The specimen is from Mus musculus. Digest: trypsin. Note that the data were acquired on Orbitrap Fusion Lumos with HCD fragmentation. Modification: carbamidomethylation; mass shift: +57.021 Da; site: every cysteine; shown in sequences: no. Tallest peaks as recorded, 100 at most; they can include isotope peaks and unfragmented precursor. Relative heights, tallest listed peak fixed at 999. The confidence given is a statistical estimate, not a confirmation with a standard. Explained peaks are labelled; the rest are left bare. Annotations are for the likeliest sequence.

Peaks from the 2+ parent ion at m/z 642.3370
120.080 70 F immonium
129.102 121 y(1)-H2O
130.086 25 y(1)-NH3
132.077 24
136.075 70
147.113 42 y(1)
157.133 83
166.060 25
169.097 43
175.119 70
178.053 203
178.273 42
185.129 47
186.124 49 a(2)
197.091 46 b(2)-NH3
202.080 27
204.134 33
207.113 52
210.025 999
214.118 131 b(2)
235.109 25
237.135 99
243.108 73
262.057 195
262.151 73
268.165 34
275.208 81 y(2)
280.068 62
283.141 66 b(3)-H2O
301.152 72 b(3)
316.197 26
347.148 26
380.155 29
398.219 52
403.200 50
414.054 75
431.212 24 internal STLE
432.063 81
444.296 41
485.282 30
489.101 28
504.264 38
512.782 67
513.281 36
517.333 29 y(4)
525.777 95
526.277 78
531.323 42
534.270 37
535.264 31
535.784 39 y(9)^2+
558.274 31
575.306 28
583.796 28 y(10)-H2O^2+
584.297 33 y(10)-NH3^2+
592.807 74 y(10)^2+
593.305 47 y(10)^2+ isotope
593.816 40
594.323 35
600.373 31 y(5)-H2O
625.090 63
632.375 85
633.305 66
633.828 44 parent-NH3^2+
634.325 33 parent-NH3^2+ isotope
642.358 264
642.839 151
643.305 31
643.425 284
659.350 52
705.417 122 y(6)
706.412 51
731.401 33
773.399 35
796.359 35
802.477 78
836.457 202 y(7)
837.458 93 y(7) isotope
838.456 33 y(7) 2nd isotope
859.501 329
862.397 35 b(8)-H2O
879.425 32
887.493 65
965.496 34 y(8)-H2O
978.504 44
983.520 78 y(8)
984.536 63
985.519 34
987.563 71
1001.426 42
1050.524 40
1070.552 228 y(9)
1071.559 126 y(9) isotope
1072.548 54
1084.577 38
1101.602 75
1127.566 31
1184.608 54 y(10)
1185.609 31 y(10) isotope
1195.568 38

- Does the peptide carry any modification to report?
  Modifications to report: none.

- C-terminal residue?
  K, lysine.

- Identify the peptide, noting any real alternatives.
  VNSFMSTLEKK
Probability: 99%

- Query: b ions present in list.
  b2 and b3.

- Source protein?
  Apolipoprotein A-IV (Apoa4, P06728), residues 351 to 361.

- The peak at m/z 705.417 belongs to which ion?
  Ion: y(6). m/z: 705.417. Corresponds to the last 6 residues (STLEKK), charge 1+.

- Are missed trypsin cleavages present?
  1: after K10.